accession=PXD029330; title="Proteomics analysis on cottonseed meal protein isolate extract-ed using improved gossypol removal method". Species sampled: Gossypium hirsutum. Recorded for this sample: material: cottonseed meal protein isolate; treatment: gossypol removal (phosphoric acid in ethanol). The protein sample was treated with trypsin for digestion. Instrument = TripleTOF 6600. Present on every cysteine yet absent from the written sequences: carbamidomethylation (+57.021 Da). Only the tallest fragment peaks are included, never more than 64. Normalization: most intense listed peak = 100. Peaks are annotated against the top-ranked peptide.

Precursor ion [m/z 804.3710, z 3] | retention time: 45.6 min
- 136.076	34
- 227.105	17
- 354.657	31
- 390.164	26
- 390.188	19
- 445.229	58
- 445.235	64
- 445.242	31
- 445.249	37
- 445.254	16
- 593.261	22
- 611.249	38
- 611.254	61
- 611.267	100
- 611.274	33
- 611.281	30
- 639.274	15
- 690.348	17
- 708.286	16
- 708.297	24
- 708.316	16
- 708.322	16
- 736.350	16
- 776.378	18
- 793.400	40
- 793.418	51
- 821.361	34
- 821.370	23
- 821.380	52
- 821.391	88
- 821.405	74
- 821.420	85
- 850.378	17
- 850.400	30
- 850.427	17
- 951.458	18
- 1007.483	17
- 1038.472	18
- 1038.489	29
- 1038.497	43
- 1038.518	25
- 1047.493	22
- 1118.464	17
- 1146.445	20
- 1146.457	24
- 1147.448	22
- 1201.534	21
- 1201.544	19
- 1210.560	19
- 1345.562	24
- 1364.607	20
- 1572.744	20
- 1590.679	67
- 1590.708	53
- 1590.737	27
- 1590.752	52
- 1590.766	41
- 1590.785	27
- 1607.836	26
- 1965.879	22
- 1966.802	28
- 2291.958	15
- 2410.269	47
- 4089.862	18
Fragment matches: y4 = 445.24, y6 = 736.35, y7 = 850.40, y8 = 951.46, y9 = 1038.49, y10 = 1201.54, y11 = 1364.61, y13 = 1590.71, b5 = 611.27, b6 = 708.32, b6^2 = 354.66, b7 = 821.39, b9 = 1047.49, b10 = 1210.56, b5-18 = 593.26, a7 = 793.40, internal PEY = 390.16, Y immonium = 136.08
Top hit: EHVMNPIPEYYSTNYQPSNK (99%)
Chemical formula: C107H155N27O35S | Cleavages seen: 10 of 19 | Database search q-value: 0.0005 | Protein match: NADPH-dependent aldehyde reductase 1, chloroplastic (LOC107899107, A0A1U8IPZ7) | Precursor neutral mass: 2410.091 Da | Residues the ladder does not order: E1-N5, P8-E9, Y15-Q16, P17-K20